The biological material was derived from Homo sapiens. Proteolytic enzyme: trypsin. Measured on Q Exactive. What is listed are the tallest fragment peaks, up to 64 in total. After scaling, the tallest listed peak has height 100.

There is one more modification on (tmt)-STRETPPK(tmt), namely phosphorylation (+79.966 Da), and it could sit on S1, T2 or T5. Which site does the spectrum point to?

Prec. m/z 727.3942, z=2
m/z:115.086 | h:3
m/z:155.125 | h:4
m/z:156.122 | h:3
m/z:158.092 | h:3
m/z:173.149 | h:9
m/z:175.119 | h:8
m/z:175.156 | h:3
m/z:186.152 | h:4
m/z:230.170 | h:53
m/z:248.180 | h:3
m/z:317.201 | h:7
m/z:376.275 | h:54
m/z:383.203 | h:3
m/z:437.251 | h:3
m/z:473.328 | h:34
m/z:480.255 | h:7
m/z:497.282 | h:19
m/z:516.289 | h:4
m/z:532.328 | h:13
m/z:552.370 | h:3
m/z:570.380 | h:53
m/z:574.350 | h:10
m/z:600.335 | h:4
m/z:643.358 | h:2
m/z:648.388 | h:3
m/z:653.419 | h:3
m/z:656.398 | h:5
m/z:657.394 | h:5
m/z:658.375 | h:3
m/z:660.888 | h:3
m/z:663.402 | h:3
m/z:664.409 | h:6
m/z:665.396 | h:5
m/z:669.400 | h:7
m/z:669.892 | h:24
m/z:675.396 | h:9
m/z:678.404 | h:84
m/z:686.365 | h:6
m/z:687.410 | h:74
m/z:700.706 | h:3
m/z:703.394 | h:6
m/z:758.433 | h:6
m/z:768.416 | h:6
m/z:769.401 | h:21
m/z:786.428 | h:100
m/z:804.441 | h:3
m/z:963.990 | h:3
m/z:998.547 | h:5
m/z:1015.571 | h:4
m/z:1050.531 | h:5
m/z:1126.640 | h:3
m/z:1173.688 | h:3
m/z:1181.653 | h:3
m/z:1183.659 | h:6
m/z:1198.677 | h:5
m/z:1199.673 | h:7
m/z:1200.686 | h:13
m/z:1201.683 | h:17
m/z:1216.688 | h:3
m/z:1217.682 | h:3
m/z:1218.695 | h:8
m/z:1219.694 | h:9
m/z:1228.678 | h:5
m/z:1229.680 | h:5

ion(s): b3 at 574.350 and b4 at 703.394 | fits: T5 | does not fit: T2. A modification at T5 accounts for b1 at 317.201, b3 at 574.350 and b4 at 703.394, whereas one at S1 does not. The modification is placed on T5, which gives (tmt)-STRET(ph)PPK(tmt).

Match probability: 0.99
Identified fragments: 230.170 [tag ion], 317.201 [b1], 376.275 [y1], 473.328 [y2], 552.370 [y3-H2O], 570.380 [y3], 574.350 [b3], 653.419 [y4-H3PO4], 675.396 [a4], 678.404 [p-H3PO4²⁺], 686.365 [b4-NH3], 703.394 [b4], 786.428 [b5-H3PO4]